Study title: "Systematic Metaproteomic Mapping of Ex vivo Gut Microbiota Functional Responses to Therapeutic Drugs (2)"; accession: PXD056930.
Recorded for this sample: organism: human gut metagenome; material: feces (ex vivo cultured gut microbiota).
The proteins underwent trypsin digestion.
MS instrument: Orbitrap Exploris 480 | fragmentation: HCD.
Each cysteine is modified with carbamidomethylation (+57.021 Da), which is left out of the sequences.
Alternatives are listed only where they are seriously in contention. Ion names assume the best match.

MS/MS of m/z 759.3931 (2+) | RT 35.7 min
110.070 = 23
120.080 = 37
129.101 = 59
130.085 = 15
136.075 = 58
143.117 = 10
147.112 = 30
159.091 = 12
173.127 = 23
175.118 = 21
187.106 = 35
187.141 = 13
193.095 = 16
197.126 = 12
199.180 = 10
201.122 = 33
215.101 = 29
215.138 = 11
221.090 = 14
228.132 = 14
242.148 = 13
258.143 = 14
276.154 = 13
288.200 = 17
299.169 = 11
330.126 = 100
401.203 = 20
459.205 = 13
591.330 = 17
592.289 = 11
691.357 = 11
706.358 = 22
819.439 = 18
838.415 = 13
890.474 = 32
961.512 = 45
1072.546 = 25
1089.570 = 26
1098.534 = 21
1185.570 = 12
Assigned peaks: 129.101 y1-H2O, 130.085 y1-NH3, 147.112 y1, 187.106 a2, 187.141 int TI-CO, 197.126 int TI-H2O, 215.101 b2, 215.138 int TI, 228.132 int VQ, 258.143 y2-H2O, 276.154 y2, 299.169 int VQA, 330.126 b3, 591.330 y5, 706.358 y6, 819.439 y7, 890.474 y8, 961.512 y9, 1072.546 y10-NH3, 1089.570 y10
Peptide call: VDDVQAAIDTTIEK - 90%
Chemical formula: C64H108N16O26
Error: +6.3 ppm
Share of listed intensity explained: 58%
Measured neutral mass: 1516.772 Da